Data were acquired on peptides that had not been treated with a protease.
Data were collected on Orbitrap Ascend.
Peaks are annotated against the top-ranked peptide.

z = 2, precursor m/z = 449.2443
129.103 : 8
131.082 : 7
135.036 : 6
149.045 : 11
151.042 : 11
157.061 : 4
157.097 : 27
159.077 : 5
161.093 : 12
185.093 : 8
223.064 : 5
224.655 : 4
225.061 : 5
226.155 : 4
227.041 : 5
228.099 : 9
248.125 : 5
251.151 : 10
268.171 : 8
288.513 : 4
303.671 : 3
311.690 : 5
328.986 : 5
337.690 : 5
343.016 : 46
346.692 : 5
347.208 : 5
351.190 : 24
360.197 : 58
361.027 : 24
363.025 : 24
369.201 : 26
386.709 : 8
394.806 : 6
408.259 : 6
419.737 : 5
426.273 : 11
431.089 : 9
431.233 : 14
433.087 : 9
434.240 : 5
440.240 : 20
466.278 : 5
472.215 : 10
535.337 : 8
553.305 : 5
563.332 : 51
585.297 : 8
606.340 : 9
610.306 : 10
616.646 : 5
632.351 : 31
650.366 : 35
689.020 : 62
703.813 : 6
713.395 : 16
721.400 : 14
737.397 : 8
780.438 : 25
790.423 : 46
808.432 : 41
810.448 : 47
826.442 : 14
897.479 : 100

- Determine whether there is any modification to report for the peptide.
  No, there is none to report.

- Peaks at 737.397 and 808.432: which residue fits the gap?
  The two peaks differ by 71.035; this matches alanine (A), residue mass 71.037.

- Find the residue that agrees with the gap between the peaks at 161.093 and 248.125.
  For a gap of 87.032, the match is serine (S), with residue mass 87.032.

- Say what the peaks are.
  161.093 (y2 +AA), 248.125 (y3 +S), 472.215 (y5 +HS), 585.297 (y6 +L), 713.395 (y7 +K), 810.448 (y8 +P), 185.093 (b2 +SP), 426.273 (b4 +KL), 563.332 (b5 +H), 650.366 (b6 +S), 737.397 (b7 +S), 369.201 (b7++), 808.432 (b8 +A), 408.259 (b4-H2O), 632.351 (b6-H2O), 360.197 (b7-H2O++), 790.423 (b8-H2O), 157.097 (a2), 535.337 (a5), 780.438 (a8), 440.240 (prec-H2O++), 897.479 (prec), 131.082 (int(SA-CO)), 159.077 (int(SA)), 226.155 (int(PK)), 251.151 (int(LH)), 466.278 (int(KLHS))

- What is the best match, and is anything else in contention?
  * SPKLHSSAA	99%

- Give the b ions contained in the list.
  b2, b4, b5, b6, b7 and b8.

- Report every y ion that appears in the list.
  y2, y3, y5, y6, y7 and y8.